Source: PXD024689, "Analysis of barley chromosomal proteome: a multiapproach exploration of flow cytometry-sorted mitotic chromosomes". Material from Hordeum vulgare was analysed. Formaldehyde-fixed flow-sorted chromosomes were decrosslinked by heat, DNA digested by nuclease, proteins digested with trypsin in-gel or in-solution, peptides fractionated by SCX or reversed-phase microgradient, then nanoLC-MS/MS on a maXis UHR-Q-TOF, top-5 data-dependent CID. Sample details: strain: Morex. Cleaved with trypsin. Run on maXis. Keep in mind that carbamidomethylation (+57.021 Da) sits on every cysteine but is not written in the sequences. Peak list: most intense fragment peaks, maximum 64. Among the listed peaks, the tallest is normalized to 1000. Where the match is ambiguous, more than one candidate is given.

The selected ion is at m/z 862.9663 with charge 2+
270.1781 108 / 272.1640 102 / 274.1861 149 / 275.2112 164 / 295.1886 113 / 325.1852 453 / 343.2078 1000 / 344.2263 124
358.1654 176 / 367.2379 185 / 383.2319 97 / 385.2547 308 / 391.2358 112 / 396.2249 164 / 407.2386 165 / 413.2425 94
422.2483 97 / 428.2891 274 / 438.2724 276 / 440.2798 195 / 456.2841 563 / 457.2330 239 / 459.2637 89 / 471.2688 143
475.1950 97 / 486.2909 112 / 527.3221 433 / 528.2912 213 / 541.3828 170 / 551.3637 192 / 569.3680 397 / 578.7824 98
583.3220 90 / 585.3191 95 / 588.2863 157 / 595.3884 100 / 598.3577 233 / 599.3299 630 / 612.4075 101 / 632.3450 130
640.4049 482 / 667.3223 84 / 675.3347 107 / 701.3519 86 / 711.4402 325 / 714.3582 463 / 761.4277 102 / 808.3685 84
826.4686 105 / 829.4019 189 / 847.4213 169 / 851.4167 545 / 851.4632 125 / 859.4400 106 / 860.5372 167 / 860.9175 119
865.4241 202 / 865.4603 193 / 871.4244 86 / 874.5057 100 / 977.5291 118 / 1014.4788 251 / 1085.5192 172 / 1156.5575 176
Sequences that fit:
#1 ALSALLAAYHDAGQPAR - near certain
Modified residues: none; Formula: C76H121N23O23; Calculated monoisotopic mass: 1723.9006 Da; Intensity explained: 53%; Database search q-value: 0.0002; Source protein: Predicted protein (LOC123402227, F2CWS0); Protein positions: 149-165; Organism: Hordeum vulgare; Order taken from the database: A1-S3, A4-L5, P15-R17
Matched peaks:
- 343.2078: y(3)
- 599.3299: y(6)
- 456.2841: b(5)
- 851.4167: y(8)
- 640.4049: b(7)
- 714.3582: y(7)
- 325.1852: b(4)-H2O
- 569.3680: b(6)
- 711.4402: b(8)
- 438.2724: b(5)-H2O
- 428.2891: a(5)
- 1014.4788: y(9)
- 528.2912: y(5)
- 551.3637: b(6)-H2O
- 1156.5575: y(11)
- 1085.5192: y(10)
- 471.2688: y(4)
- 272.1640: b(3)
- 612.4075: a(7)
- 874.5057: b(9)
- 578.7824: y(11)++